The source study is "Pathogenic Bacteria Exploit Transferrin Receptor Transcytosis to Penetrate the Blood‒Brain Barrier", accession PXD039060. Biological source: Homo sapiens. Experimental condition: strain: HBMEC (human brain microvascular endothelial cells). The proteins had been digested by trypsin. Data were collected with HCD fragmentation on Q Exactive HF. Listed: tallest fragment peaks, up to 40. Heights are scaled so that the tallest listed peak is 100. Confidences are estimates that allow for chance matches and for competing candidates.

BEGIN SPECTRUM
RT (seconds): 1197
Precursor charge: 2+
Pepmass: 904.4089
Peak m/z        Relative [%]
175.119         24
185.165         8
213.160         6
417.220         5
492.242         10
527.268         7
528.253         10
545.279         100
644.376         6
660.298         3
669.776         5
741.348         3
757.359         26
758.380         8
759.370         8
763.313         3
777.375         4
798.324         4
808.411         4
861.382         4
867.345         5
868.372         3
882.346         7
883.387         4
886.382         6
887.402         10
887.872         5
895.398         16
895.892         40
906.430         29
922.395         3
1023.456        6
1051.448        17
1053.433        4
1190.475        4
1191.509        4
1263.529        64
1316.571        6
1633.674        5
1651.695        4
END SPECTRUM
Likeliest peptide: LVAGEMGQNEPDQGGQR with a sodium ion in place of a proton (+21.982 Da) (unlocalised) (90%)
Protein match: 3-hydroxyacyl-CoA dehydrogenase type-2 (HSD17B10, Q99714) | Position in protein: 131-147 | Measured neutral mass: 1806.803 Da
Explained peaks: 175.119: y1; 185.165: a2; 213.160: b2; 417.220: y4; 492.242: b5; 528.253: y5-NH3; 545.279: y5; 757.359: y7; 798.324: y15²⁺; 895.398: p-H2O²⁺; 895.892: p-NH3²⁺; 1023.456: a10; 1051.448: b10; 1263.529: b12; 1316.571: y12; 1633.674: b16